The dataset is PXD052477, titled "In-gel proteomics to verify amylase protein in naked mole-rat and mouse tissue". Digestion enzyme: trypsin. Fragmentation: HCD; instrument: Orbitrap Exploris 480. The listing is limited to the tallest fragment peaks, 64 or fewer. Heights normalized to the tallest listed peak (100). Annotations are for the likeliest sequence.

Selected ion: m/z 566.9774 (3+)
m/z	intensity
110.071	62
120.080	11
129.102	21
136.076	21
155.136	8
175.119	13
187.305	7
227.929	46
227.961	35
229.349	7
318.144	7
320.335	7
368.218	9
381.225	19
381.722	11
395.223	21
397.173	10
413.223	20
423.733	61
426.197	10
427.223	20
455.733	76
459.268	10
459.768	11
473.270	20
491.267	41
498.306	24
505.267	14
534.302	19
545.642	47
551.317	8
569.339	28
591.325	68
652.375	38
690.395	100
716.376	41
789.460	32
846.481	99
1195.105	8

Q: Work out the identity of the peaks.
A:
imm(H) 110.071
imm(Y) 136.076
y1 175.119
int. GPY 318.144
b7(2+) 427.223
b8(2+) 455.733
b4 498.306
b9(2+) 505.267
y4 534.302
precursor-CH4SO(3+) 545.642
b5 569.339
y5 591.325
b6-CH4SO 652.375
y6 690.395
b6 716.376
y7 789.460
y8 846.481

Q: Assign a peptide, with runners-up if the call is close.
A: IRIDAM(ox)HGVVGPYVR
P(correct): 99%
Alternative assignments: n/a

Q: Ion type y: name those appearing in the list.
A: y1, y4, y5, y6, y7 and y8.